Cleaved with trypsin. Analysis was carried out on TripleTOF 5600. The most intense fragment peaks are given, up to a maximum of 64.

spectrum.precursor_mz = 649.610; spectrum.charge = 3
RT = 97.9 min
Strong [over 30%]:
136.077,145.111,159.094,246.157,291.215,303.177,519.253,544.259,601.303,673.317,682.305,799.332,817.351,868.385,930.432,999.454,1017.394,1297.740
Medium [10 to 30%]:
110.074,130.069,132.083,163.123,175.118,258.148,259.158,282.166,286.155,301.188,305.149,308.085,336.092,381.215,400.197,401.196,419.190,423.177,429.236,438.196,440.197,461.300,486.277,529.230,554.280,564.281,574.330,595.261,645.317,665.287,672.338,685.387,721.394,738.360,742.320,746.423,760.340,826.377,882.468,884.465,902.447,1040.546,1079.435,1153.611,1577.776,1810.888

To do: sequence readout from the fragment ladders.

A precursor at m/z 649.610 with charge 3+ means a neutral mass of 1945.808 Da.

The y series is read from the C-terminus and starts from water plus a proton (19.018):
y1 175.118: +156.100 = R
y2 303.177: +128.059 = Q
y4 519.253: +216.076 = possibly D + T, or E + S (order not shown)
y5 682.305: +163.052 = Y
y6 868.385: +186.080 = W
y7 1017.394: +149.009 = C(+45.99)
Beyond the last y ion, up to the whole peptide (MH+): 929.42 = residues left unassigned

Take a proton (1.007) as the start and read the b series from the N-terminus:
b1 282.166: +281.159 = H with the terminal +144.10
b2 429.236: +147.070 = F
b3 544.259: +115.023 = D
b4 673.317: +129.058 = E
b5 760.340: +87.023 = S
b6 817.351: +57.011 = G
b7 930.432: +113.081 = L/I
b8 1079.435: +149.003 = C(+45.99)

What the steps support is (itraq4)-HFDESGLC(mmts)WY[gap 216.076]QR; they leave the rest open. I and L are not distinguished.

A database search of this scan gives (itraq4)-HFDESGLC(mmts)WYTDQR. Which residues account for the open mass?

TD accounts for the 216.076 gap (calc. 216.075).
Total: 1945.821 Da calculated, 1945.808 Da from the precursor.

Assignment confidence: 99%
Annotation: H immonium = 110.074, Y immonium = 136.077, W immonium = 159.094, y1+ = 175.118, b1+ = 282.166, y2-NH3+ = 286.155, y2+ = 303.177, y3-H2O+ = 400.197, b2+ = 429.236, y4+ = 519.253, b3+ = 544.259, y5-NH3+ = 665.287, b4+ = 673.317, y5+ = 682.305, b5-H2O+ = 742.320, b5+ = 760.340, b6+ = 817.351, y6+ = 868.385, a7+ = 902.447, b7+ = 930.432, y7+ = 1017.394, b8+ = 1079.435